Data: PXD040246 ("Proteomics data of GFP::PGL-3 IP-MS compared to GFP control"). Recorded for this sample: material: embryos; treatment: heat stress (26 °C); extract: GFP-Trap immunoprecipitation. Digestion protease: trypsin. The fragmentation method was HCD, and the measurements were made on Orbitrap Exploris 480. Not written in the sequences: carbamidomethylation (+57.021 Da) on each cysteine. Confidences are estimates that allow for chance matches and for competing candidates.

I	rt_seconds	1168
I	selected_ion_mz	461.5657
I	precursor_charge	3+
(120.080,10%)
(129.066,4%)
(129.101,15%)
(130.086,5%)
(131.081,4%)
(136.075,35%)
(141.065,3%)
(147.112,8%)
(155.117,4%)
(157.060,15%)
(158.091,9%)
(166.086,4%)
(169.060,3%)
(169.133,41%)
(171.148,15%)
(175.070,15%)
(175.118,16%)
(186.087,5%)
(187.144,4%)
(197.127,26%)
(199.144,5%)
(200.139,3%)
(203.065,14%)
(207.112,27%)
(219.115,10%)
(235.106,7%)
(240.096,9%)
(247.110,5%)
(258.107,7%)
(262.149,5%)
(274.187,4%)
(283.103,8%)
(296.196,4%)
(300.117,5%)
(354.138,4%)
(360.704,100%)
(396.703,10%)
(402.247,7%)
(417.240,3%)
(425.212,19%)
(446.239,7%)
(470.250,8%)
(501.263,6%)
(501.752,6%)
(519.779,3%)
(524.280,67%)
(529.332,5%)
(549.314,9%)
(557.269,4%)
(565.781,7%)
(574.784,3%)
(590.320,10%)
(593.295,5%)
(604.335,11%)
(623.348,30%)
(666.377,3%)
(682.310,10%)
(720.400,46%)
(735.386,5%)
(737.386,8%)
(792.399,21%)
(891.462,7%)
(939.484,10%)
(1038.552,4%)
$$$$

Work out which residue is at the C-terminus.
Arginine (R)

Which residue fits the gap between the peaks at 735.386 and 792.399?
The residue mass of glycine (G) is 57.021, which matches the gap of 57.013.

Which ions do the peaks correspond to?
175.118 -> y1 +R, 604.335 -> y5, 735.386 -> y6 +M, 792.399 -> y7 +G, 396.703 -> y7^2+, 891.462 -> y8 +V, 446.239 -> y8^2+, 574.784 -> y10^2+ +EQ, 235.106 -> b2 +AY, 158.091 -> y1-NH3, 501.263 -> y9-H2O^2+, 501.752 -> y9-NH3^2+, 565.781 -> y10-H2O^2+, 207.112 -> a2, 136.075 -> immonium Y

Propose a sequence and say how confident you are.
{"AYEQVGMSDVKR": "probable"}